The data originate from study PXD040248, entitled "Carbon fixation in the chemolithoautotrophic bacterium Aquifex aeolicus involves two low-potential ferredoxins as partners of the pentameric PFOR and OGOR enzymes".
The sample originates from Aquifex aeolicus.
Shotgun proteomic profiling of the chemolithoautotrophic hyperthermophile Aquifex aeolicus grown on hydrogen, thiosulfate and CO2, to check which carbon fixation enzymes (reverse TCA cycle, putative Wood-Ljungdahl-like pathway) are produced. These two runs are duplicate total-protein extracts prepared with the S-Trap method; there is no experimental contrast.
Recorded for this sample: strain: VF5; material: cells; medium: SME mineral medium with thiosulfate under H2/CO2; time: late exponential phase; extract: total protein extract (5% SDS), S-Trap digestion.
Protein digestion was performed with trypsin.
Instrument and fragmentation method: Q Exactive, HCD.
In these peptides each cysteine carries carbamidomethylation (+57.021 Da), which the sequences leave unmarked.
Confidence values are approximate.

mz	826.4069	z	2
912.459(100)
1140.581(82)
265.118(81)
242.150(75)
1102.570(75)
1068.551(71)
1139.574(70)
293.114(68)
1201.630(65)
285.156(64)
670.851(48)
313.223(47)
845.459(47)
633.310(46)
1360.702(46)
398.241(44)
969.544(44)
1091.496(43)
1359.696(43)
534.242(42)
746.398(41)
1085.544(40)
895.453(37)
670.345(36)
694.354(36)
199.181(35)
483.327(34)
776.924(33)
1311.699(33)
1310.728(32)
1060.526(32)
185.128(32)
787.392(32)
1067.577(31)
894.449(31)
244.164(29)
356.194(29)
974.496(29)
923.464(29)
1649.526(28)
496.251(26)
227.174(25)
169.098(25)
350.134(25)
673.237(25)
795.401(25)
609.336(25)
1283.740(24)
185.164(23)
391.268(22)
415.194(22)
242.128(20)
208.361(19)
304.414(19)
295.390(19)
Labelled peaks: 534.24 [y4], 633.31 [y5 +V], 746.40 [y6 +L], 845.46 [y7 +V], 974.50 [y8 +E], 1102.57 [y9 +Q], 1201.63 [y10 +V], 1359.70 [y12 +GT], 293.11 [b2 +YE], 350.13 [b3 +G], 1085.54 [y9-NH3], 265.12 [a2], 1360.70 [y12+i]
Sequence: YEGTVQEVLVEEEK (99%)
Modified residues: none
Elemental formula: C72H114N16O28
Theoretical neutral mass: 1650.7988 Da
Intensity explained: 29%
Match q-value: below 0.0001
Source protein: tRNA-2-methylthio-N(6)-dimethylallyladenosine synthase (miaB, O66638)
Protein positions: 379-392